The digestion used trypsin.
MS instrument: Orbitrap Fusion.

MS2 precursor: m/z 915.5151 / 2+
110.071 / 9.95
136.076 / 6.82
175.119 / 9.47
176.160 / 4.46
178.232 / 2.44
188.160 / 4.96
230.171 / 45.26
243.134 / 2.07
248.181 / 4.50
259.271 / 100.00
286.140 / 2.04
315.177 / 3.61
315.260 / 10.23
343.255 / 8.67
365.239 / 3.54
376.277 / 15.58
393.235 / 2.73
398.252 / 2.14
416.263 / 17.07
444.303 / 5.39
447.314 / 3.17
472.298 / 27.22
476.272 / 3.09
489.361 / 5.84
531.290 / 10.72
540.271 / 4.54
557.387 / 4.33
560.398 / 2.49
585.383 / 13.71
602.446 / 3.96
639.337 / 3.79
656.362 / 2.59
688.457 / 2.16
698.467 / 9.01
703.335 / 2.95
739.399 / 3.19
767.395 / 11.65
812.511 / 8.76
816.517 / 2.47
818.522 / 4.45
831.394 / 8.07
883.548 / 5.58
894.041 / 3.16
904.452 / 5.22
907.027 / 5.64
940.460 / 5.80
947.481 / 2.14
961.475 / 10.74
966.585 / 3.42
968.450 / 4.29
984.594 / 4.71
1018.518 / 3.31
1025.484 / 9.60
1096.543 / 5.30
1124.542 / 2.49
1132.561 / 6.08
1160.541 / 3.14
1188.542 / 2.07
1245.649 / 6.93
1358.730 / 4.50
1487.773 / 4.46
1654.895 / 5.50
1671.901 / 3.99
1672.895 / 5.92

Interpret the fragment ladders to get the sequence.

Neutral precursor mass: 1829.016 Da, from m/z 915.5151 at charge 2+.

We read the y series from the C-terminus, starting from water plus a proton (19.018):
y1 175.119: +156.101 = R
y3 416.263: +241.144 = possibly L/I + Q (order not shown)
y4 531.290: +115.027 = D
y(n) 947.481: +416.191 = a stretch of undetermined residues
y(n) 1018.518: +71.037 = A
y(n) 1132.561: +114.043 = N
y(n) 1245.649: +113.088 = L/I
y(n) 1358.730: +113.081 = L/I
y(n) 1487.773: +129.043 = E
Difference between MH+ and the last y ion: 342.25 = L/I with the terminal +229.16

b ladder, read from the N-terminal end, beginning with a proton (1.007):
b1 343.255: +342.248 = L/I with the terminal +229.16
b2 472.298: +129.043 = E
b3 585.383: +113.085 = L/I
b4 698.467: +113.084 = L/I
b5 812.511: +114.044 = N
b6 883.548: +71.037 = A
b7 984.594: +101.046 = T

The complement of y 531.290 lies 315.15 from b 984.594: a stretch of undetermined residues

Reading, N- to C-terminus: (+229.16)-LELLNAT{315.15}D{241.144}R (unresolved stretches are given as masses). L stands for leucine or isoleucine, which have the same mass.

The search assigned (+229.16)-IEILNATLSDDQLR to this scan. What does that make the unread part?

315.15 Da is LSD, whose residues add up to 315.143.
241.144 Da is QL, whose residues add up to 241.143.
Total: 1829.010 Da calculated, 1829.016 Da from the precursor.

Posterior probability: 99%
Fragment assignments:
175.119: y1
230.171: tag ion
315.260: a1
343.255: b1
398.252: y3-H2O
416.263: y3
444.303: a2
472.298: b2
531.290: y4
557.387: a3
585.383: b3
698.467: b4
812.511: b5
883.548: b6
947.481: y8
966.585: b7-H2O
984.594: b7
1018.518: y9
1132.561: y10
1245.649: y11
1358.730: y12
1487.773: y13
Apparently also in the isolation window: (+229.16)-YM(+15.99)YQHGYYPSYNLSELLK(+229.16) [z=3] - y1 376.277, y2 489.361, b2 540.271, y3 602.446, b3 703.335, y5 818.522, b4 831.394, b5 968.450, b7 1188.542